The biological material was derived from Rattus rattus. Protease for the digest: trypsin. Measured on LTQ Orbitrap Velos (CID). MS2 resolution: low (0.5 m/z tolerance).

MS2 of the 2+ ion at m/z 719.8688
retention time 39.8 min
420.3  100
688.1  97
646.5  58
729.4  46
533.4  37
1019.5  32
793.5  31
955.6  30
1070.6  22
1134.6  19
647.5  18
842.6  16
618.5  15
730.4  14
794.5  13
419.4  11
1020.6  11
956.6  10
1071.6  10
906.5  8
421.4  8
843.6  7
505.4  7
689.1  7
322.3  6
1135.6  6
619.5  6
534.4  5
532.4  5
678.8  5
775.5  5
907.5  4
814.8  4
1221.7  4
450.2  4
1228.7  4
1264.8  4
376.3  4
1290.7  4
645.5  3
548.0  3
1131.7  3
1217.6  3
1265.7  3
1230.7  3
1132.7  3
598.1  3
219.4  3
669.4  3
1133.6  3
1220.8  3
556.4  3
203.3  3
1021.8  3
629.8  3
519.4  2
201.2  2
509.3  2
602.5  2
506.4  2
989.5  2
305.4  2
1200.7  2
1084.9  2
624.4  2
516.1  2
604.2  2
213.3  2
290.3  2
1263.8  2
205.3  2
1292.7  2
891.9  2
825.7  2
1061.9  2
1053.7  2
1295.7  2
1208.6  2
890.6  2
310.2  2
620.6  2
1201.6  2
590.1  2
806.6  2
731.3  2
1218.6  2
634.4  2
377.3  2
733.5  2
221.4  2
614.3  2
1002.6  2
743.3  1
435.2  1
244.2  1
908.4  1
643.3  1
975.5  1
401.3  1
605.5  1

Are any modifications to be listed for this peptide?
Yes. Modification(s): an iTRAQ 8-plex tag on the N-terminus, oxidation on M6 and carbamidomethylation on C7.

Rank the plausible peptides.
- [iTRAQ8plex]-DLLPVM[Oxidation]C[Carbamidomethyl]DR (confidence 99%)

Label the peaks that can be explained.
450.2 = y3; 793.5 = y6; 906.5 = y7; 1019.5 = y8; 420.3 = b1; 533.4 = b2; 646.5 = b3; 842.6 = b5; 989.5 = b6; 1264.8 = b8; 1131.7 = b7-H2O; 505.4 = a2; 618.5 = a3; 421.4 = b1 isotope; 534.4 = b2 isotope; 647.5 = b3 isotope; 794.5 = y6 isotope; 843.6 = b5 isotope; 907.5 = y7 isotope; 1020.6 = y8 isotope; 1265.7 = b8 isotope

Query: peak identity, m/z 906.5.
The peak at m/z 906.5 comes from y7, that is, the last 7 residues (LPVMCDR), charge 1+.

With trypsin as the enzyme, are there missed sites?
There are none.

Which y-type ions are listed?
y3, y6, y7 and y8.